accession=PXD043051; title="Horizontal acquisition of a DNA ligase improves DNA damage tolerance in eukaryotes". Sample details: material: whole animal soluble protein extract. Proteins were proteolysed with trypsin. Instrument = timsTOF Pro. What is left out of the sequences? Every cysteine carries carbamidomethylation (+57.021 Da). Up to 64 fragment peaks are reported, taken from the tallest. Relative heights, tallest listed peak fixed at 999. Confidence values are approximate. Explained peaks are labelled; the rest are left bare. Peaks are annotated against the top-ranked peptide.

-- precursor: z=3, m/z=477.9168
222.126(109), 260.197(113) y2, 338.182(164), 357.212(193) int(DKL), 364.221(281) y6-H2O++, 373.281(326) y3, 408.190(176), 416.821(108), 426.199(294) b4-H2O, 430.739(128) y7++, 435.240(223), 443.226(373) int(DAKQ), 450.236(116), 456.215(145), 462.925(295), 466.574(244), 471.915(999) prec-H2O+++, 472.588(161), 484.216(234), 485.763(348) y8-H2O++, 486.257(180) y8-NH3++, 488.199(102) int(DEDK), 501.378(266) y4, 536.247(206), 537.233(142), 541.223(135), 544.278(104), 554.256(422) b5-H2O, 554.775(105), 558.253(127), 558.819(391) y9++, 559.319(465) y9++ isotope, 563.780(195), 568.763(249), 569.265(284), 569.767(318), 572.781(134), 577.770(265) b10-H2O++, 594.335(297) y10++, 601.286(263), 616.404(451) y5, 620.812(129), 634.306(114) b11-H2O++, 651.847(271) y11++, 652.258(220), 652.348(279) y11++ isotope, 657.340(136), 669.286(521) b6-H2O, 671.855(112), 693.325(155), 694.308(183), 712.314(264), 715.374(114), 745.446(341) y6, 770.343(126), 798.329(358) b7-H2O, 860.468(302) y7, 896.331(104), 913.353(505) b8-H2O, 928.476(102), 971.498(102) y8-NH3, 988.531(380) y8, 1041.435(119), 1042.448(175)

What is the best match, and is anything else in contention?
1. EDAKQDEDKLIK [99%]

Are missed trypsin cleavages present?
2, after K4 and K9.

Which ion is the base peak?
m/z 471.915 represents prec-H2O+++, namely the whole peptide after loss of water.

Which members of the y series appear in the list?
y2, y3, y4, y5, y6, y7, y8, y9, y10 and y11.

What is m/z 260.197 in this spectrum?
m/z 260.197 corresponds to y2, i.e. the last 2 residues (IK), charge 1+.